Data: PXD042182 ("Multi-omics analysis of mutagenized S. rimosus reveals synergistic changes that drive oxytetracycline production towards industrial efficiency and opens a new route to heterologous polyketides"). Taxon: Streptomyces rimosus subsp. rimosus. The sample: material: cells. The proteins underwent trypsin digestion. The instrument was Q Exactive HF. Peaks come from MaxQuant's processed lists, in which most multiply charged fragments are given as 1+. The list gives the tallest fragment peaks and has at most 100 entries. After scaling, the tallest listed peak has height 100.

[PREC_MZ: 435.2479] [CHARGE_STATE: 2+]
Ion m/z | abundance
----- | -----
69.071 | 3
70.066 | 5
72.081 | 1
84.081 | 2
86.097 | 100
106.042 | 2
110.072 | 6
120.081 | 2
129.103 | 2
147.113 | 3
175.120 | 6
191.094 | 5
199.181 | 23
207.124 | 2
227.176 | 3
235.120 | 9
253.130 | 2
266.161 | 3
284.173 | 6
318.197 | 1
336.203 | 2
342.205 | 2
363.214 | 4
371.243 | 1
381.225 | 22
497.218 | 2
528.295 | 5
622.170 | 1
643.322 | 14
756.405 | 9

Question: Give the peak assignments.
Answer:
| m/z | ion |
|---|---|
| 147.113 | y1 +K |
| 284.173 | y2 +H |
| 381.225 | y3 +P |
| 528.295 | y4 +F |
| 643.322 | y5 +D |
| 756.405 | y6 +L |
| 227.176 | b2 +IL |
| 342.205 | b3 +D |
| 129.103 | y1-H2O |
| 266.161 | y2-H2O |
| 363.214 | y3-H2O |
| 199.181 | a2 |
| 207.124 | internal PH-CO |
| 235.120 | internal PH |
| 497.218 | internal DFPH |
| 70.066 | immonium P |
| 84.081 | immonium K-NH3 |
| 86.097 | immonium L/I |
| 110.072 | immonium H |
| 120.081 | immonium F |

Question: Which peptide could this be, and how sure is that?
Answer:
  ILDFPHK: near certain, 99%

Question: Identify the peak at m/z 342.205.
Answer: mz=342.205; ion=b3; description=the first 3 residues (ILD), charge 1+

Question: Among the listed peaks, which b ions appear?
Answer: b2 and b3.

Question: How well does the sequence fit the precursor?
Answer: The calculated m/z equals 435.2476; accordingly, the error equals +0.6 ppm.

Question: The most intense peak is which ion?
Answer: mz=86.097; ion=immonium L/I; description=the immonium ion of leucine or isoleucine